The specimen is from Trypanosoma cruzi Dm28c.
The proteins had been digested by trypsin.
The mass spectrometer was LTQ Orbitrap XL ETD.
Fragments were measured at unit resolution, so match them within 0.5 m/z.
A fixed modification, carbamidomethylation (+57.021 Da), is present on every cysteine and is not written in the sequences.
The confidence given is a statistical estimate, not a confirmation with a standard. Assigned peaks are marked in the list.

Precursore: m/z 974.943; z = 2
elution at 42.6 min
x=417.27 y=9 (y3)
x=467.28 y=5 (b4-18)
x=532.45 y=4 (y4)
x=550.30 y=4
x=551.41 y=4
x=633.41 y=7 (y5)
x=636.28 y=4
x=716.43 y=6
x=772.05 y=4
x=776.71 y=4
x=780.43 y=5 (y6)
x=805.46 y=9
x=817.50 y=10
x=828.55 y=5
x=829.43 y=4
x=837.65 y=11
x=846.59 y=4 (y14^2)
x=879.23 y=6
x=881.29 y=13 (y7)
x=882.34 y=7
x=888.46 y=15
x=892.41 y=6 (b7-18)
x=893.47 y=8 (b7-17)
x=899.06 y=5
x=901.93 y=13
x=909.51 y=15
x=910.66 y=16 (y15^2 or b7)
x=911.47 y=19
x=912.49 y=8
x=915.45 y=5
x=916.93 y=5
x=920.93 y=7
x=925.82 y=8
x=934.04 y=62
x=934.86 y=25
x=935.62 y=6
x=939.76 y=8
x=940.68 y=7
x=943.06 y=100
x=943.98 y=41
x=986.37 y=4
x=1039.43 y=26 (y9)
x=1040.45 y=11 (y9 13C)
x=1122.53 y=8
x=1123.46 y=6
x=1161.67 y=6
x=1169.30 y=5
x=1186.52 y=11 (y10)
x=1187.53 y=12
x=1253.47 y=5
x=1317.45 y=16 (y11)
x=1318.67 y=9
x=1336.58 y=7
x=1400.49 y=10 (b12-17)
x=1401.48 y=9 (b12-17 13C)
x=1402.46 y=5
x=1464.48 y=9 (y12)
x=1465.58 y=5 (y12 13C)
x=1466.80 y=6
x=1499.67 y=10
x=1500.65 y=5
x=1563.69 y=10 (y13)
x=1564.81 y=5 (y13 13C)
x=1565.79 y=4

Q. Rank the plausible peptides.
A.
1) EKQVM(ox)MFSATM(ox)TDELR: fairly high

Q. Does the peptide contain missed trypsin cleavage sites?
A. Missed cleavages: 1; C-terminal to K2.

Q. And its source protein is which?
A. RNA helicase (TCDM_04204, V5B1V6), residues 217 to 232.

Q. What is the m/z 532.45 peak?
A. m/z 532.45 = y4; the last 4 residues (DELR), charge 1+.

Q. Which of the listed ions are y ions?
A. y3, y4, y5, y6, y7, y9, y10, y11, y12, y13 and y14.